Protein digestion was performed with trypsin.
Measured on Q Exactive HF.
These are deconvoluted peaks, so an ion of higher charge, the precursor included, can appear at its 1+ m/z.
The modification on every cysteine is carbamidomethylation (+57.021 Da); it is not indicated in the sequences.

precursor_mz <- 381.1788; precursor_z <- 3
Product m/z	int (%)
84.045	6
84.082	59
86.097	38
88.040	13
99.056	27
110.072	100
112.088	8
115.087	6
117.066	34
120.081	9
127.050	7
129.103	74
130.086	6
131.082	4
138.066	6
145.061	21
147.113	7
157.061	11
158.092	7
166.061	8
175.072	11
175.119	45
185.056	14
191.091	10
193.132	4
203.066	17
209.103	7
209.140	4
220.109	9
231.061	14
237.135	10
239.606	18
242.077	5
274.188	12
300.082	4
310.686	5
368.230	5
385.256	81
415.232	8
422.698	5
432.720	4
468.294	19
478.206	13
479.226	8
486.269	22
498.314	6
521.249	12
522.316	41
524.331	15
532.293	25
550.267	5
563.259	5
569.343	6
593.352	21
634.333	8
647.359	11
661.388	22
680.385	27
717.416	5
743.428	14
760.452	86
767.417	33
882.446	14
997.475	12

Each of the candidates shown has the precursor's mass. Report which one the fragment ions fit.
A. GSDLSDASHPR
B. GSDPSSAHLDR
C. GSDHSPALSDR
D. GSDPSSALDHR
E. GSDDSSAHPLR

The peptide is GSDDSSAHPLR (E).

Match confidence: 0.99
Peak labels: 86.097 -> L/I immonium; 88.040 -> D immonium; 110.072 -> H immonium; 112.088 -> R-NH3 immonium; 117.066 -> a2; 127.050 -> b2-H2O; 145.061 -> b2; 157.061 -> int(SS-H2O); 158.092 -> y1-NH3; 175.072 -> int(SS); 175.119 -> y1; 185.056 -> int(SD-H2O); 193.132 -> y3^2; 203.066 -> int(SD); 209.103 -> int(AH); 231.061 -> int(DD); 242.077 -> b3-H2O; 368.230 -> y3-NH3; 385.256 -> y3; 432.720 -> y8-H2O^2; 522.316 -> y4; 593.352 -> y5; 680.385 -> y6; 767.417 -> y7; 882.446 -> y8; 997.475 -> y9